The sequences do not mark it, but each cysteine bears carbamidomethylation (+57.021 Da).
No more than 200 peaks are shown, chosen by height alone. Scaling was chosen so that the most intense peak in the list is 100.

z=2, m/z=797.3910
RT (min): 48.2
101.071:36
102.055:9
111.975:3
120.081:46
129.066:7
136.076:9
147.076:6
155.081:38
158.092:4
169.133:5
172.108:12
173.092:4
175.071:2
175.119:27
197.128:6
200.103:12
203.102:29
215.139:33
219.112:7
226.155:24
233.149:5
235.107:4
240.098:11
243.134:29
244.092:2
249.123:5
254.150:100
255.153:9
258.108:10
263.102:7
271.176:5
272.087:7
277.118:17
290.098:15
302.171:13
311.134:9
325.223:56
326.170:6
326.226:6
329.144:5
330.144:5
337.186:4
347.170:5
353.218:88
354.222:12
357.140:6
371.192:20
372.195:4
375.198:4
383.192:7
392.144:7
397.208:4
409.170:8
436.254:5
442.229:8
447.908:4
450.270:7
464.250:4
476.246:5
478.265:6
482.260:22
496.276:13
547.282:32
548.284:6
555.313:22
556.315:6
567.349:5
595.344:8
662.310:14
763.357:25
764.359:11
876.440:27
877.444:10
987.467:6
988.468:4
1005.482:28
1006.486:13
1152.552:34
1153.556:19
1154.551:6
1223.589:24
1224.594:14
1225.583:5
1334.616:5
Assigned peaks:
ion	m/z
y1	175.119
y3	375.198
y4	476.246
y5	547.282
y6	662.310
y7	763.357
y8	876.440
y9	1005.482
y10	1152.552
y11	1223.589
b2	243.134
b3	371.192
b4	442.229
y1-NH3	158.092
y9-H2O	987.467
y12-NH3	1334.616
a2	215.139
internal EQA-H2O	311.134
internal EQA	329.144
internal QAF	347.170
imm Q	101.071
imm E	102.055
imm F	120.081
b3 isotope	372.195
y5 isotope	548.284
y7 isotope	764.359
y8 isotope	877.444
y9-H2O isotope	988.468
y9 isotope	1006.486
y10 isotope	1153.556
y10 2nd isotope	1154.551
y11 isotope	1224.594
Peptide: LEQAFELTDATAER (99%)
Monoisotopic mass: 1592.7682 Da | Species: Synechococcus elongatus | Observed mass: 1592.767 Da | Order not shown by the fragments: L1-E2, A12-E13

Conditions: Source organism: Synechococcus elongatus PCC 7942 = FACHB-805. The study examines how thylakoid membranes and photosynthetic complexes are formed in the cyanobacterium Synechococcus elongatus PCC 7942. Thylakoid biogenesis was modulated by light: cultures were grown 14 days under growth light or high light, then the high-light culture was moved to low light for 5 days. Thylakoid membrane proteomes were compared across these stages by label-free quantification. Conditions of this sample: strain: PCC 7942; material: isolated thylakoid membranes; genotype: wild type; medium: BG11; treatment: growth light (40 µmol photons m-2 s-1); time: 14 days. Digestion was done with trypsin. The data come from Q Exactive.